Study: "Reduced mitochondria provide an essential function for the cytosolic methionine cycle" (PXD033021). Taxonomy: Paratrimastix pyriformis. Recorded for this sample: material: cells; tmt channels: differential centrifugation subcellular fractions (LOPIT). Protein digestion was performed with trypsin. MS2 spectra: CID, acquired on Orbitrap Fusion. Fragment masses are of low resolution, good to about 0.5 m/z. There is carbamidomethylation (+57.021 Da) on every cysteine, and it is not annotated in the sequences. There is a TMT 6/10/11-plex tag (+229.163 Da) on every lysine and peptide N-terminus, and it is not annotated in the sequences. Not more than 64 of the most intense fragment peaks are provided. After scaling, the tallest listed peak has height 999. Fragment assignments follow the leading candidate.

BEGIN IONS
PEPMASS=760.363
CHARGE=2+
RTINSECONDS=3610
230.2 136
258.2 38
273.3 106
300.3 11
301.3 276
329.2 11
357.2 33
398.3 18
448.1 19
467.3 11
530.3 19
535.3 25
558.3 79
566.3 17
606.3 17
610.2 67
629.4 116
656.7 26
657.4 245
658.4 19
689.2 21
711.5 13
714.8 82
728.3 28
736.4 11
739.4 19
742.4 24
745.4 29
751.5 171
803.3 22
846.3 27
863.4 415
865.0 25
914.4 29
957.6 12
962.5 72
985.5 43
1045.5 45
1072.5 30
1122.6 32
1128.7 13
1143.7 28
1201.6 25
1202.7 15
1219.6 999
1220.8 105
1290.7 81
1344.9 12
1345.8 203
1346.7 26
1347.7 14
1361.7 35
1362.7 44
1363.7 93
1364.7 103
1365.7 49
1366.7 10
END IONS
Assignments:
y5	535.3
y8	863.4
y9	962.5
y10	1122.6
y11	1219.6
b1	301.3
b3	558.3
b4	657.4
b6	914.4
b7	985.5
b8	1072.5
b9	1143.7
b11	1345.8
y11-H2O	1201.6
a1	273.3
a4	629.4
precursor-H2O(2+)	751.5
b4 M+1	658.4
y11 M+1	1220.8
b11 M+1	1346.7
Putative IDs:
1. APCVPCASASDR (0.99)
Modified residues: only the fixed ones; Elemental formula: C58[13C]4H103N18[15N]O21S2; Monoisotopic mass: 1518.7122 Da; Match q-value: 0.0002; From protein: Uncharacterized protein (PAPYR_6161, A0ABQ8UHC3)